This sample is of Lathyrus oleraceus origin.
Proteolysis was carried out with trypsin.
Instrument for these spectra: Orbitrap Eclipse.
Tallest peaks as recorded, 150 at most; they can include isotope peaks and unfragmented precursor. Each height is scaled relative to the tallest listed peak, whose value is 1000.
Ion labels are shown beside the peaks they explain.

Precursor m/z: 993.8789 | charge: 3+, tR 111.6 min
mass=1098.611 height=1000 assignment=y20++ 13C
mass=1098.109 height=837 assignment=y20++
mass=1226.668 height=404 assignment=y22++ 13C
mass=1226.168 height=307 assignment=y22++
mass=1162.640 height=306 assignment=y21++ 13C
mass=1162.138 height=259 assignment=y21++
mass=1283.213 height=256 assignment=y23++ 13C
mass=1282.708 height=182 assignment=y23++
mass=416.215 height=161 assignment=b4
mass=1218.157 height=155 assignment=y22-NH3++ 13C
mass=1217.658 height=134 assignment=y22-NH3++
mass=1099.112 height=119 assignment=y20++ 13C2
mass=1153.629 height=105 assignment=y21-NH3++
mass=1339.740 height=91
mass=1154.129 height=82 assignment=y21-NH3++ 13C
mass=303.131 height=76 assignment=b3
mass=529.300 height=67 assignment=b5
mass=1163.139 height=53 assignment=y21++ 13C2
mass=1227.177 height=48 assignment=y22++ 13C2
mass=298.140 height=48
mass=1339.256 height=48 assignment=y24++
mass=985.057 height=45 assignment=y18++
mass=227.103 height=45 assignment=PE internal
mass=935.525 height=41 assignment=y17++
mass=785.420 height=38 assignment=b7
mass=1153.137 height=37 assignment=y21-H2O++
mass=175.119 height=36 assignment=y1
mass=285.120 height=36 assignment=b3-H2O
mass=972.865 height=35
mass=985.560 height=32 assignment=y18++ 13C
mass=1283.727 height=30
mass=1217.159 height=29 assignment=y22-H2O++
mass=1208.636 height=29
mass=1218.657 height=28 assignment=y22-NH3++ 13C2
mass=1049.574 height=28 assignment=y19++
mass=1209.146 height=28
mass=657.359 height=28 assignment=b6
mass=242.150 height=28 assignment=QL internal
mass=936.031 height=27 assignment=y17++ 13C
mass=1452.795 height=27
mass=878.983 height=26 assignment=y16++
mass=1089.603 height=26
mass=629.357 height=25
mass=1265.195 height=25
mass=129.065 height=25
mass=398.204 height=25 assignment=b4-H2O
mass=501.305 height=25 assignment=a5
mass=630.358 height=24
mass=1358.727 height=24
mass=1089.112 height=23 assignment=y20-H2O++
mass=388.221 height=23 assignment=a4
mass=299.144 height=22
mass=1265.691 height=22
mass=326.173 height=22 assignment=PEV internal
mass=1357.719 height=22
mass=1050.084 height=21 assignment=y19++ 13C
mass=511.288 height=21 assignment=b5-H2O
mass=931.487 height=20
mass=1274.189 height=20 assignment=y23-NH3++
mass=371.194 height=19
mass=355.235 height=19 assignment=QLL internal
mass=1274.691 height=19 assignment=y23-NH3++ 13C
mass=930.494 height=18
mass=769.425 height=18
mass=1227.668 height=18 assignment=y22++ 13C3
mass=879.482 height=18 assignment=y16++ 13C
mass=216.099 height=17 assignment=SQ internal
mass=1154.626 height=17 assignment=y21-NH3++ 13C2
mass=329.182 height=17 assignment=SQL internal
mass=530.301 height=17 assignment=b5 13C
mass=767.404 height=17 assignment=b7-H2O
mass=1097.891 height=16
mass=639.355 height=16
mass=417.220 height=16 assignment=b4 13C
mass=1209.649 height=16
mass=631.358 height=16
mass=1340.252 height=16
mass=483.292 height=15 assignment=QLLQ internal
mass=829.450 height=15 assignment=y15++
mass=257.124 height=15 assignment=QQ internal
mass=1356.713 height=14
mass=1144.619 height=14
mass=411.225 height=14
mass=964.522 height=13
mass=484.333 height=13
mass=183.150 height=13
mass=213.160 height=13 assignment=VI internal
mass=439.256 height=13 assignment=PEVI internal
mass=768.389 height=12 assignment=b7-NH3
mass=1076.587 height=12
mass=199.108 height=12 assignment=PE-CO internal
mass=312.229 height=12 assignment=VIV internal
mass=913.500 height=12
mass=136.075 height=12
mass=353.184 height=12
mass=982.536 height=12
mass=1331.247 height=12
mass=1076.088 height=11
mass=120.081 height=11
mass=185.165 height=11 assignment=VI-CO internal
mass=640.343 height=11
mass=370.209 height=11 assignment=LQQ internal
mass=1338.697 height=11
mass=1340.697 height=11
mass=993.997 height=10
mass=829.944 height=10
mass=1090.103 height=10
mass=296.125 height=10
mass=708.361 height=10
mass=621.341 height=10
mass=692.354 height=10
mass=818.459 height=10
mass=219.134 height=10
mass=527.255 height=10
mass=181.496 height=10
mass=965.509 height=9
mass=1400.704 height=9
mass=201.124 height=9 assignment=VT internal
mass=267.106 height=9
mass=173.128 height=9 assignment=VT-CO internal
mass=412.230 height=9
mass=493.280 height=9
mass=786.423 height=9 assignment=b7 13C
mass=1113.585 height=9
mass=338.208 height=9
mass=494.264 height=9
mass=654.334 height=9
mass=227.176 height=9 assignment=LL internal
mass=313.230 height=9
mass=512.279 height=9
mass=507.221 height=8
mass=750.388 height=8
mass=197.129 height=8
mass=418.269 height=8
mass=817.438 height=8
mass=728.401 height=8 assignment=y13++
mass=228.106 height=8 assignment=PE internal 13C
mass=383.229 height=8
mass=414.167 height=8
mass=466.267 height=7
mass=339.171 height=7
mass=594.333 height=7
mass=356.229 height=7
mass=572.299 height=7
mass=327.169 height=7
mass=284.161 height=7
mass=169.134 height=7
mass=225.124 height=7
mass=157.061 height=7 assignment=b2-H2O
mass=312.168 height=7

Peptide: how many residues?
Residue count: 27.

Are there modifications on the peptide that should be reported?
Modifications to report: none.

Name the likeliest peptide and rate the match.
  SSQLLQQPEVIVTTVEEVSSNARPLVR [99%]

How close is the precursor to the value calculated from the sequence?
Theoretical m/z = 993.8752, thus error = +3.8 ppm.

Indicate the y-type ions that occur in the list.
y1, y13, y15, y16, y17, y18, y19, y20, y21, y22, y23 and y24.

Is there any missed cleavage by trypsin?
No missed cleavages.